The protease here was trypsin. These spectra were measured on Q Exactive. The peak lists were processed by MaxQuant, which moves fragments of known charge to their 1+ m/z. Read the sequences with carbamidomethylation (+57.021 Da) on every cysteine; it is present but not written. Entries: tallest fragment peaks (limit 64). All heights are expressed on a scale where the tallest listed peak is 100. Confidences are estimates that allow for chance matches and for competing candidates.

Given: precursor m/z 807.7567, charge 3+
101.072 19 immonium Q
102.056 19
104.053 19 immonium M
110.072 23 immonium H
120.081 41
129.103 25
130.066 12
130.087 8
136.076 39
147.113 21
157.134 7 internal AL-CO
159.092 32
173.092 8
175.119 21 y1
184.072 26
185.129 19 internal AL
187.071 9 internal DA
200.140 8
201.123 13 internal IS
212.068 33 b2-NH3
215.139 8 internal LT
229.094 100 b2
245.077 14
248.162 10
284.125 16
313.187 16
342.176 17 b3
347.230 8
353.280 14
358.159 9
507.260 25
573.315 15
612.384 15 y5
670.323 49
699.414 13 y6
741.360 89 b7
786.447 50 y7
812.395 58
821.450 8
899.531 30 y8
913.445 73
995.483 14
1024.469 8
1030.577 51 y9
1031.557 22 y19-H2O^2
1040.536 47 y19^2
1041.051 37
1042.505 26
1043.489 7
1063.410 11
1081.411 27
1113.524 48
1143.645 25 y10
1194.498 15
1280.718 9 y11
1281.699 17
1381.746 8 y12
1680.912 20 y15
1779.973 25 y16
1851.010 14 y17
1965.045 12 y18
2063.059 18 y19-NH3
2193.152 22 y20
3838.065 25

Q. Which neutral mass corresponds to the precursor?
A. 2420.248 Da. Working: subtract the proton mass 1.00728 from the m/z, then multiply by 3.

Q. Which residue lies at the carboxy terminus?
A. Arginine, R.

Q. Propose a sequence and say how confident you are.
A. NNIDNAVDALTHLMISSPVLQR
How sure: confident
Next best: nothing close